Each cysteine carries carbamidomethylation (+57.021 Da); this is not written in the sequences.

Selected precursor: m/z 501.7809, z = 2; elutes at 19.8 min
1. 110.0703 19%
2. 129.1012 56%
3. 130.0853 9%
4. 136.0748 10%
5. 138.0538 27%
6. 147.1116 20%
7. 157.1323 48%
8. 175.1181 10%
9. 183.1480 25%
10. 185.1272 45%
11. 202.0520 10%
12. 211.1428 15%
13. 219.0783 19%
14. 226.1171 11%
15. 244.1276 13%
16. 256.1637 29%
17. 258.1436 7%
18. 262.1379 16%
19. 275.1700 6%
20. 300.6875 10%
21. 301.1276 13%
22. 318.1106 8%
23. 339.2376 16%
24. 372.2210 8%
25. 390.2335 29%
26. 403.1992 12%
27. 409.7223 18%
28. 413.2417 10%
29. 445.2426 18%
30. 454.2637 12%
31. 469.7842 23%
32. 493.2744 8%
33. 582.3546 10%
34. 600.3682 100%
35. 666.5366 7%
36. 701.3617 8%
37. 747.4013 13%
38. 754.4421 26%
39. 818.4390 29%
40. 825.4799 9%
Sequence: LAAM(ox)PIKDK
Confidence: 99%
Other possibilities: n/a
Elemental formula: C44H79N11O13S
Calculated mass: 1001.5580 Da
Precursor error: -10.7 ppm
Intensity explained: 83%
Bond coverage: 7 of 8
Protein match: Pyruvate kinase (Fjoh_1141, A5FKV1)
Location: 457-465
Species: Flavobacterium johnsoniae
Neutral mass: 1001.547 Da
Termini: one end was not made by the enzyme
Order not fixed by the main ion series: P5-I6
Ion assignments: y1 (147.1116); y2 (262.1379); y3 (390.2335); y5 (600.3682); y5^2 (300.6875); y6 (747.4013); y7 (818.4390); y7^2 (409.7223); y8^2 (445.2426); b2 (185.1272); b3 (256.1637); b4 (403.1992); y1-H2O (129.1012); y1-NH3 (130.0853); y2-H2O (244.1276); y3-H2O (372.2210); y5-H2O (582.3546); y7-CH4SO (754.4421); y8-CH4SO (825.4799); y8-CH4SO^2 (413.2417); a2 (157.1323); prec-CH4SO^2 (469.7842); prec-NH3^2 (493.2744); internal-PI-CO (183.1480); internal-PI (211.1428); internal-AM(ox) (219.0783); internal-PIK (339.2376); internal-PIKD (454.2637)

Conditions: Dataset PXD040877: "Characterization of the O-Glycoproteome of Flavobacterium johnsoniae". Material from Flavobacterium johnsoniae UW101 was analysed. Digestion of the proteins employed trypsin. Tandem mass spectra were obtained on Orbitrap Fusion Lumos.